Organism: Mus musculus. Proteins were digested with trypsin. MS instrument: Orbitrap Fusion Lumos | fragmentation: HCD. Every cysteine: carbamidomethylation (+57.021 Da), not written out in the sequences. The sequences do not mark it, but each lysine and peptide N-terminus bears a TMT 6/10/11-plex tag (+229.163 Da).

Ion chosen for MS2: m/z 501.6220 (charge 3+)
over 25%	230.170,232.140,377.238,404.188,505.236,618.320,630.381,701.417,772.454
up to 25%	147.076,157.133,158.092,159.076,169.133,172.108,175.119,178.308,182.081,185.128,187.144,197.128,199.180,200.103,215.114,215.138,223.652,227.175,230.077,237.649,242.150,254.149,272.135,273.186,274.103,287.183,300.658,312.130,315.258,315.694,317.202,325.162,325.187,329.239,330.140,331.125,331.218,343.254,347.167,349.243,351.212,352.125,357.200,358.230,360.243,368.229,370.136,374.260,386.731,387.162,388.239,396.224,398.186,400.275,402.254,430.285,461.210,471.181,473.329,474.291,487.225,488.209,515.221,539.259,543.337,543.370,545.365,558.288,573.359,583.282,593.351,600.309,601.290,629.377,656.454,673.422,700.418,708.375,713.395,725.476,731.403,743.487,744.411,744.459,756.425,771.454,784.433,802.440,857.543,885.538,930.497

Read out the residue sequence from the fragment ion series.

Precursor at m/z 501.6220 and 3+, hence neutral mass 1501.844 Da.

Take water plus a proton (19.018) as the start and read the y series from the C-terminus:
y1 175.119: +156.101 = R
y2 232.140: +57.021 = G
y3 347.167: +115.027 = D
y4 404.188: +57.021 = G
y5 505.236: +101.048 = T
y6 618.320: +113.084 = L/I
y7 731.403: +113.083 = L/I
y8 802.440: +71.037 = A
y ion 930.497: +128.057 = tentatively Q, or A + G, order unknown
From the end of the y ladder to the whole peptide (MH+): 572.35 = a gap, left open

Here is the b series, read from the N-terminus and starting from a proton (1.007):
b1 377.238: +376.231 = F with the terminal +229.16
b2 474.291: +97.053 = P
b3 573.359: +99.068 = V
b4 630.381: +57.022 = G
b5 701.417: +71.036 = A
b6 772.454: +71.037 = A
b7 885.538: +113.084 = L/I

The peptide matched here is FPVGAALLTGDGR; its mass is calculated as 1501.846 Da. Note that the steps do not separate L from I.

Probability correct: 0.99
Marked peaks: y2 at 232.140, b6 at 772.454, b5 at 701.417, b4 at 630.381, y5 at 505.236, b1 at 377.238, y6 at 618.320, y4 at 404.188, tag ion at 230.170, a5 at 673.422, b7 at 885.538, y7 at 731.403, a6 at 744.459, b3 at 573.359, a1 at 349.243, y6-H2O at 600.309, y2-NH3 at 215.114, y1 at 175.119, y1-NH3 at 158.092, b2 at 474.291, internal LL-CO at 199.180, y5-NH3 at 488.209, y8 at 802.440, internal LT at 215.138, internal AL-CO at 157.133, y3-NH3 at 330.140, a3 at 545.365, y4-NH3 at 387.162, internal PVG at 254.149, y3 at 347.167, internal LT-CO at 187.144, a7 at 857.543, internal PVGA at 325.187, y5-H2O at 487.225, internal PV at 197.128, y7-H2O at 713.395, y10 at 930.497, internal TGD at 274.103, internal GAA at 200.103, internal PVGAA at 396.224, internal AL at 185.128, internal LL at 227.175, internal GDG at 230.077, y7-H2O++ at 357.200, y6-H2O++ at 300.658, internal TGDG at 331.125, y8-H2O at 784.433, y6-NH3 at 601.290, internal TG at 159.076, internal PV-CO at 169.133